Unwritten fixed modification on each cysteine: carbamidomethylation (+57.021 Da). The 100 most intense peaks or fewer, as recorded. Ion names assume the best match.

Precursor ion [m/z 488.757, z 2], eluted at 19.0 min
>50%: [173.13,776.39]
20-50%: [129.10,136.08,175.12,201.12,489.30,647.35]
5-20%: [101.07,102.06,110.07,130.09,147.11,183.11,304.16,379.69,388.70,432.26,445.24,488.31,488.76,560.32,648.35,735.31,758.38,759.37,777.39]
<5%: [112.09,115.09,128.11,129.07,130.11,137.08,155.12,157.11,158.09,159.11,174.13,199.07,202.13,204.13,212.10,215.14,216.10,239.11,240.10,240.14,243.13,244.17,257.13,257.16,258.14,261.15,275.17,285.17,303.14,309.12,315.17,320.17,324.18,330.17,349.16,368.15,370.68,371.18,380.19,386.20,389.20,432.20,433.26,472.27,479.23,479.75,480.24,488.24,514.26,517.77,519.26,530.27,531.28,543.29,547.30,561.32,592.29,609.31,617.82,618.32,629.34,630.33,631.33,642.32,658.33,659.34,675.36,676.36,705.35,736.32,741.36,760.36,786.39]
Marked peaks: [(175.12, "y1 +R"), (304.16, "y2 +E"), (432.26, "y3 +K"), (560.32, "y4 +Q"), (647.35, "y5 +S"), (324.18, "y5^2"), (776.39, "y6 +E"), (388.70, "y6^2"), (445.24, "y7^2 +L"), (201.12, "b2 +SL"), (330.17, "b3 +E"), (157.11, "y1-H2O"), (158.09, "y1-NH3"), (543.29, "y4-NH3"), (629.34, "y5-H2O"), (630.33, "y5-NH3"), (315.17, "y5-H2O^2"), (758.38, "y6-H2O"), (379.69, "y6-H2O^2"), (183.11, "b2-H2O"), (173.13, "a2"), (479.75, "parent-H2O^2"), (488.76, "parent^2"), (215.14, "LE-CO internal"), (216.10, "SQ internal"), (240.14, "KE-H2O internal"), (243.13, "LE internal"), (257.16, "QK internal"), (258.14, "KE internal"), (386.20, "QKE internal"), (101.07, "imm Q"), (102.06, "imm E"), (112.09, "imm R-NH3"), (174.13, "a2 13C"), (202.13, "b2 13C"), (380.19, "y6-H2O^2 13C"), (389.20, "y6^2 13C"), (433.26, "y3 13C"), (561.32, "y4 13C"), (631.33, "y5-NH3 13C"), (648.35, "y5 13C"), (777.39, "y6 13C")]
Candidate: SLESQKER [confident]
Mods: none
Elemental formula: C39H69N13O16
Monoisotopic mass: 975.4985 Da
Matched intensity: 68%
Neutral mass: 975.499 Da

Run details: Species sampled: Homo sapiens. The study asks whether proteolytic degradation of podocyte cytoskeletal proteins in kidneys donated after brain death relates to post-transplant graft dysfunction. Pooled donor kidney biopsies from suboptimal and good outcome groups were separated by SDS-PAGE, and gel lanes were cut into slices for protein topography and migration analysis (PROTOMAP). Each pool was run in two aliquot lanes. Conditions of this sample: run type: fraction series; material: kidney cortex biopsy, pooled; fraction: gel slice 16. Peptides were generated by digestion with trypsin. Note that the instrument was Q Exactive HF.